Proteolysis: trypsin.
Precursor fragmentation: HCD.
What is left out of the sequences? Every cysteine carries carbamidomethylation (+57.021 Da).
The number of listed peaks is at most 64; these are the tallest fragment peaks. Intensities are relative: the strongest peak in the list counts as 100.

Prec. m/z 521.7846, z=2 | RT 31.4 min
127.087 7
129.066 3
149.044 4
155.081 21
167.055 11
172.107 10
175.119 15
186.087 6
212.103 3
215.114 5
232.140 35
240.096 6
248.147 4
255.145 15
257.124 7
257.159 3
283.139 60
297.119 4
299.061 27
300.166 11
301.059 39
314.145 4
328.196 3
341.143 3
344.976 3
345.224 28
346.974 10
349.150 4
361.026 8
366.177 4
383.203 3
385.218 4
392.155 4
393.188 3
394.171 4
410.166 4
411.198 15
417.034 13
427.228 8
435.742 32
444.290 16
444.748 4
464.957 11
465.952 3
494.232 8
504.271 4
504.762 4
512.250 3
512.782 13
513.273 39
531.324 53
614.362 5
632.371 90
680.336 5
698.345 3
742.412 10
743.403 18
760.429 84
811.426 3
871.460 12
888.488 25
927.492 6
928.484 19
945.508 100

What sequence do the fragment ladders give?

Precursor record: m/z 521.7846 | charge 2+ | neutral mass 1041.555 Da.

y series from the C-terminal end, starting value H2O + H+ (19.018):
y1 175.119: +156.101 = R
y2 232.140: +57.021 = G
y3 345.224: +113.084 = L/I
y4 444.290: +99.066 = V
y5 531.324: +87.034 = S
y6 632.371: +101.047 = T
y7 760.429: +128.058 = Q
y8 888.488: +128.059 = Q
y9 945.508: +57.020 = G
Taking the last y ion from MH+ leaves 97.05 = P

b series (read from the N-terminus; start 1.007, a proton):
b2 155.081: +154.074 = a gap consistent with G + P
b3 283.139: +128.058 = Q
b4 411.198: +128.059 = Q
b5 512.250: +101.052 = T
b ion 698.345: +186.095 = a gap consistent with W, or S + V
b ion 811.426: +113.081 = L/I
Step from the final b ion to the whole peptide (MH+ - H2O): 213.13 = a gap consistent with G + R, or N + V

Result: PGQQTSVIGR, 1041.557 Da (calculated). Caveat: nothing in these steps tells L from I.

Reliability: near certain, 99%
Assignments: y1 at 175.119, y2 at 232.140, y3 at 345.224, y4 at 444.290, y5 at 531.324, y6 at 632.371, y7 at 760.429, y8 at 888.488, y8++ at 444.748, y9 at 945.508, b2 at 155.081, b3 at 283.139, b4 at 411.198, b5 at 512.250, b7 at 698.345, b8 at 811.426, y2-NH3 at 215.114, y3-NH3 at 328.196, y5-H2O++ at 257.159, y6-H2O at 614.362, y7-H2O at 742.412, y7-NH3 at 743.403, y8-NH3 at 871.460, y8-H2O++ at 435.742, y9-H2O at 927.492, y9-NH3 at 928.484, b4-H2O at 393.188, b4-NH3 at 394.171, b5-H2O at 494.232, b7-H2O at 680.336, a2 at 127.087, a3 at 255.145, a4 at 383.203, parent-H2O++ at 512.782, parent-NH3++ at 513.273, internal-GQ at 186.087, internal-QQ at 257.124, internal-GQQ at 314.145